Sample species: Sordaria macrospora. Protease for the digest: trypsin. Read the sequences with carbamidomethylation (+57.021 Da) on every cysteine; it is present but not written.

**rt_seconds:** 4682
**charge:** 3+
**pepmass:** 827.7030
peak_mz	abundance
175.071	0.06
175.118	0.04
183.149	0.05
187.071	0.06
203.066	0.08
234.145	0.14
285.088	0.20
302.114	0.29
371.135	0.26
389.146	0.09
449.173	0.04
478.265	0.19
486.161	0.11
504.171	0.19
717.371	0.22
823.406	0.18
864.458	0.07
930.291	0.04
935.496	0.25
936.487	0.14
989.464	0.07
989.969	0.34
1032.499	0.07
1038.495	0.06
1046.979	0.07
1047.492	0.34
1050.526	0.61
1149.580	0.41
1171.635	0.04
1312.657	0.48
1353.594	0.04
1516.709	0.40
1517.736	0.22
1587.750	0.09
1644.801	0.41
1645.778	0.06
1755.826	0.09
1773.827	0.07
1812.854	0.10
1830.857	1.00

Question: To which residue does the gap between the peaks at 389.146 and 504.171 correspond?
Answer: Difference 115.025, in line with aspartate (D) (residue mass 115.027).

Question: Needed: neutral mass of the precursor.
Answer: Applying (m/z − 1.00728) × 3 yields 2480.087 Da.

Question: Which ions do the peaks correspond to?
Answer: 175.071 (a(2)), 187.071 (internal GE), 203.066 (b(2)), 234.145 (y(2)), 302.114 (internal WD), 371.135 (b(3)-18), 389.146 (b(3)), 478.265 (y(4)), 486.161 (b(4)-18), 504.171 (b(4)), 864.458 (y(7)), 935.496 (y(8)), 989.464 (y(18)^2+), 1032.499 (y(9)-18), 1046.979 (y(19)^2+), 1050.526 (y(9)), 1149.580 (y(10)), 1312.657 (y(11)), 1587.750 (y(14)), 1644.801 (y(15)), 1755.826 (y(16)-18), 1773.827 (y(16)), 1812.854 (y(17)-18), 1830.857 (y(17))

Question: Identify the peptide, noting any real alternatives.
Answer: DSWDFGEGAGFYVDATREPFSK (prob. 0.99)

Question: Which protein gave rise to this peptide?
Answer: S-formylglutathione hydrolase (SMACR_02251, A0A8S8ZJR2), residues 198 to 219.

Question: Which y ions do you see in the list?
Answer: y2, y4, y7, y8, y9, y10, y11, y14, y15, y16, y17, y18 and y19.

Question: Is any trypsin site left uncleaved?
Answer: Yes, 1: after R17.

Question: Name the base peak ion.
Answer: You are looking at y(17) at m/z 1830.857, which corresponds to the last 17 residues (GEGAGFYVDATREPFSK), charge 1+.